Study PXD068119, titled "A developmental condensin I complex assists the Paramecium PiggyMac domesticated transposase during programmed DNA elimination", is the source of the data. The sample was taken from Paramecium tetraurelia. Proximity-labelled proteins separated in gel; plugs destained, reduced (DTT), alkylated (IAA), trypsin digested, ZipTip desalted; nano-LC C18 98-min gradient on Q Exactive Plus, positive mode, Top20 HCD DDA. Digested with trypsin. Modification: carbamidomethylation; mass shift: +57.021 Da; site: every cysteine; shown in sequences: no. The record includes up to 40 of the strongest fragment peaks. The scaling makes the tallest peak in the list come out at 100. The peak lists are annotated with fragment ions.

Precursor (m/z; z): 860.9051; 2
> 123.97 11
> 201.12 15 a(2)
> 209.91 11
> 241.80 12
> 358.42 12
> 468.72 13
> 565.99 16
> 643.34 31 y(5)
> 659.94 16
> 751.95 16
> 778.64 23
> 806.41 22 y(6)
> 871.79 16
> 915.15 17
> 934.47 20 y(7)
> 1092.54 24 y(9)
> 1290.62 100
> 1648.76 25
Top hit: DLSDPTGTQYPEELR [fairly confident, 90%]
Molecular formula: C73H113N19O29 | Precursor error: +0.3 ppm | Backbone bonds with an ion: 4 of 14 | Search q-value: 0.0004 | Protein match: Uncharacterized protein (GSPATT00032881001, A0BWW2) | Stretches of unproven order: D1-T6, G7-T8, P11-R15